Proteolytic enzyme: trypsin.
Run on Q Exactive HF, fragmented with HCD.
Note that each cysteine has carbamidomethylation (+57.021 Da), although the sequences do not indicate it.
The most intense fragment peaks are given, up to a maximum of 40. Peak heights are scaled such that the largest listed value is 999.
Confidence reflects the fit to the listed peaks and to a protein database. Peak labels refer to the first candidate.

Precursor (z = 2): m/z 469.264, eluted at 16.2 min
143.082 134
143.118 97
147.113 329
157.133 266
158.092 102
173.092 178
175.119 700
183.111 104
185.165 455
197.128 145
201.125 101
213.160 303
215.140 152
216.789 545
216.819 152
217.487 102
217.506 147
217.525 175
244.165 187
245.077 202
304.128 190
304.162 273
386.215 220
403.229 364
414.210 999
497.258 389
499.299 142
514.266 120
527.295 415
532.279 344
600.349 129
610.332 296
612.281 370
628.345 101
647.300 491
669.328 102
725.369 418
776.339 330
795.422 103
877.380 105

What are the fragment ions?
| m/z | ion |
|---|---|
| 175.119 | y1 +R |
| 497.258 | y5 |
| 612.281 | y6 +D |
| 725.369 | y7 +L |
| 213.160 | b2 +VL |
| 158.092 | y1-17 |
| 185.165 | a2 |

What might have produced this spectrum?
1. VLLDGAHGR (very high, 98%)
Looks chimeric with: RAGELTEDEVER/3 at m/z 468.56, with y2 304.162, y3 403.229, b4 414.210, b5 527.295, b6 628.345, y5 647.300, y6 776.339